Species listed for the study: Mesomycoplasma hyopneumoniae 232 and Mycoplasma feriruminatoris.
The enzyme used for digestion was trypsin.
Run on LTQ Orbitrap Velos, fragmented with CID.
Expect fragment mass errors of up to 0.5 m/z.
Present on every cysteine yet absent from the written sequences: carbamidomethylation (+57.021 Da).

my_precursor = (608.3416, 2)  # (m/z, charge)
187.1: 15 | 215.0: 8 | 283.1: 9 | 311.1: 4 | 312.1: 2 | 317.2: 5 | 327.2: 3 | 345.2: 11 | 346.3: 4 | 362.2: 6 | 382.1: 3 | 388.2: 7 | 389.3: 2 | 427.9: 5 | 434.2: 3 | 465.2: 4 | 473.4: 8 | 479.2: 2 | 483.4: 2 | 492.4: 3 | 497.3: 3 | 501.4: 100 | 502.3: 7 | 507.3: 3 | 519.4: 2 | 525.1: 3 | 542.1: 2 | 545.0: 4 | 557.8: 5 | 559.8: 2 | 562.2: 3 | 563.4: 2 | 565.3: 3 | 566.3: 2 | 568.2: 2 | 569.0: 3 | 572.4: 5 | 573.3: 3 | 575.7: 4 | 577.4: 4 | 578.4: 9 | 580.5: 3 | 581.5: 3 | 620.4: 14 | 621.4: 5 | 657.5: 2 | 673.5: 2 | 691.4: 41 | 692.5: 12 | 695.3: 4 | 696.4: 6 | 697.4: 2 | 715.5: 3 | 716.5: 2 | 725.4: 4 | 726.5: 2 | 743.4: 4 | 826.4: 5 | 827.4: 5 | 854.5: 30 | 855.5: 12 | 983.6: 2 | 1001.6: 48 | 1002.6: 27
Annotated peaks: 187.1 = a2, 215.0 = b2, 345.2 = y3, 362.2 = b3, 473.4 = y4, 497.3 = a4, 501.4 = y8^2+, 507.3 = b4-18, 578.4 = b5-18, 620.4 = y5, 621.4 = y5 isotope, 673.5 = y6-18, 691.4 = y6, 692.5 = y6 isotope, 725.4 = b6-18, 726.5 = b6-18 isotope, 743.4 = b6, 854.5 = y7, 855.5 = y7 isotope, 983.6 = y8-18, 1001.6 = y8, 1002.6 = y8 isotope
Suggested sequence: TIFYAFKPTK, probability 0.99
Modified residues: none
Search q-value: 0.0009
Protein: Lppt protein (mhp384, Q600S0)
Taxon: Mesomycoplasma hyopneumoniae